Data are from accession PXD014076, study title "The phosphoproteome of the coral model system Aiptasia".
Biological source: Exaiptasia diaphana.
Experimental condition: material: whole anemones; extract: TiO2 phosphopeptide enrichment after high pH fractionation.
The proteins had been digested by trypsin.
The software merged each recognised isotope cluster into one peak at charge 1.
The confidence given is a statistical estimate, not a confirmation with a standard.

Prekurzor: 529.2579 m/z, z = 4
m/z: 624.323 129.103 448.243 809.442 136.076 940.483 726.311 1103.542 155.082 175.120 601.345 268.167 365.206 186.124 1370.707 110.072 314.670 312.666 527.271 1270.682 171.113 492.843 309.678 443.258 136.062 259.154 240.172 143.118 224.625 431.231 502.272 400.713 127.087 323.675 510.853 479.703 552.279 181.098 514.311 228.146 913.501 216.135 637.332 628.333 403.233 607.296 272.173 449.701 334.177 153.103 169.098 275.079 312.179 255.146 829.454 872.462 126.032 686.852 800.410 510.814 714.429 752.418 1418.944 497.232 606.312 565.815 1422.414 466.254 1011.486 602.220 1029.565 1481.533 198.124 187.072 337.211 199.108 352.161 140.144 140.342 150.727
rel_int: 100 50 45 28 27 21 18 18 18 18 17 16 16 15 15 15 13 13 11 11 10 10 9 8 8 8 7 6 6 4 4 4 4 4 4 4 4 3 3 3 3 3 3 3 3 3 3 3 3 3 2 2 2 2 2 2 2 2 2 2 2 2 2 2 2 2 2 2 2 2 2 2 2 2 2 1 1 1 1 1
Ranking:
1. RAHT[+79.9663]PTPGIYMGKPSQHR (90%)
2. RAHTPT[+79.9663]PGIYMGKPSQHR (10%)
PTMs: phosphorylation on T4
Theoretical neutral mass: 2113.0041 Da
Intensity explained: 68%
Order not shown by the fragments: R1-A2, T4-T6, S15-Q16
Matched peaks, taking the likeliest candidate:
| m/z | ion |
|---|---|
| 175.12 | y1 |
| 312.18 | y2 |
| 527.27 | y4 |
| 624.32 | y5 |
| 312.67 | y5++ |
| 752.42 | y6 |
| 809.44 | y7 |
| 940.48 | y8 |
| 1103.54 | y9 |
| 552.28 | y9++ |
| 637.33 | y11++ |
| 1370.71 | y12 |
| 228.15 | b2 |
| 365.21 | b3 |
| 449.70 | b8++ |
| 1011.49 | b9 |
| 606.31 | y5-H2O |
| 607.30 | y5-NH3 |
| 448.24 | b4-H3PO4 |
| 224.63 | b4-H3PO4++ |
| 726.31 | b6-H2O |
| 323.68 | b6-H3PO4++ |
| 400.71 | b8-H3PO4++ |
| 913.50 | b9-H3PO4 |
| 337.21 | a3 |
| 127.09 | int PG-CO |
| 143.12 | int GI-CO |
| 155.08 | int PG |
| 171.11 | int GI |
| 181.10 | int PT-H2O |
| 186.12 | int GK |
| 199.11 | int PT |
| 268.17 | int PGI |
| 334.18 | int GIY |
| 431.23 | int PGIY |
| 110.07 | H immonium |
| 136.08 | Y immonium |